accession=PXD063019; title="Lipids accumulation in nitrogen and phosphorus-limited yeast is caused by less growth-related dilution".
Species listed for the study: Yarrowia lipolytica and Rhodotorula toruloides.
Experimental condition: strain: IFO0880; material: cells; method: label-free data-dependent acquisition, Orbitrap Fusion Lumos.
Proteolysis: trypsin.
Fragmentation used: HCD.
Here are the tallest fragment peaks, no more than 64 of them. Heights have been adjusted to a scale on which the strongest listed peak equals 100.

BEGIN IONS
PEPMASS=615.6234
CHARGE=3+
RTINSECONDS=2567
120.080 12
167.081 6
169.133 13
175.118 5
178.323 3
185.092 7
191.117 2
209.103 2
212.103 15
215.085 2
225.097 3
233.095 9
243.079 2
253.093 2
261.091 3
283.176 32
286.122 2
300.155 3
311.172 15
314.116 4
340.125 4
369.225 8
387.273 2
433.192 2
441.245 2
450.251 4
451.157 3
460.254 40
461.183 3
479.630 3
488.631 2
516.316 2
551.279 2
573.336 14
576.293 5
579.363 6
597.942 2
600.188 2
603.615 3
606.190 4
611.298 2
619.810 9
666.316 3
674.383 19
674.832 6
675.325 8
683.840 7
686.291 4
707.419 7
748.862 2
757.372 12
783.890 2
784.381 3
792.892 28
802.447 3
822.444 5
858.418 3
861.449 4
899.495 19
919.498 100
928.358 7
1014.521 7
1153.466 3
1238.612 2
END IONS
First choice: EMAFQSHDPQTGEVIR
How sure: secure, 99%
Chemical formula: C78H121N23O27S
Calculated mass: 1843.8523 Da
Matched intensity: 41%
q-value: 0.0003
Precursor neutral mass: 1843.848 Da
Order taken from the database: V14-I15
Peak labels:
792.892	y14^2
899.495	y8
674.383	y6
573.336	y5
120.080	F immonium
757.372	y13^2
233.095	a2
619.810	y11^2
675.325	y12-17^2
928.358	b8-18
1014.521	y9
683.840	y12^2
674.832	y12-18^2
576.293	y10^2
175.118	y1
340.125	internal-SHD
314.116	b3-18
450.251	y8^2
784.381	y14-17^2
1153.466	b10-18
261.091	b2
461.183	b4-18
802.447	y7
858.418	y15^2
387.273	y3
441.245	y8-18^2
748.862	y13-17^2
783.890	y14-18^2
611.298	y11-17^2
1238.612	y11
516.316	y4
243.079	b2-18